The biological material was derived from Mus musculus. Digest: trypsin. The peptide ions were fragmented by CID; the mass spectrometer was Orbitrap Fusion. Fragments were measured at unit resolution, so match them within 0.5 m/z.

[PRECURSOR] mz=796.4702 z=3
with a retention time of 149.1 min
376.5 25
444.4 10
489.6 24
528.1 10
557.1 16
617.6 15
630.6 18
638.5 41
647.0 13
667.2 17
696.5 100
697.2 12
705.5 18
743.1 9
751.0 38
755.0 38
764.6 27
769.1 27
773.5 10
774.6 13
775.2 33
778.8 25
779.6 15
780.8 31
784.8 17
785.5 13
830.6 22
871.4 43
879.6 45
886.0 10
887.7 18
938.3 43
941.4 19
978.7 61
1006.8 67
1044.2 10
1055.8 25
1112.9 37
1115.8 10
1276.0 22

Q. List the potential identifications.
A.
  [TMT6plex]-TVTVTVGPAGPTVVDFQLK[TMT6plex] [99%]

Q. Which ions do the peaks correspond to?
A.
  696.5 b13-H2O++
  1006.8 b18++
  978.7 y6
  879.6 y5 or y15++
  638.5 y9++
  751.0 y12++
  755.0 b14++
  1112.9 b10
  764.6 y4
  376.5 y1
  1055.8 b9
  489.6 y2
  830.6 b6
  1276.0 y9
  941.4 b17-H2O++
  887.7 b7
  630.6 b4
  705.5 b13++
  667.2 y10++
  557.1 b10++
  617.6 y3
  647.0 b12-H2O++
  886.0 b16++

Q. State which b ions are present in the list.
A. b4, b6, b7, b9, b10, b13, b14, b16 and b18.

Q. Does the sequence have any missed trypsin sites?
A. None were missed.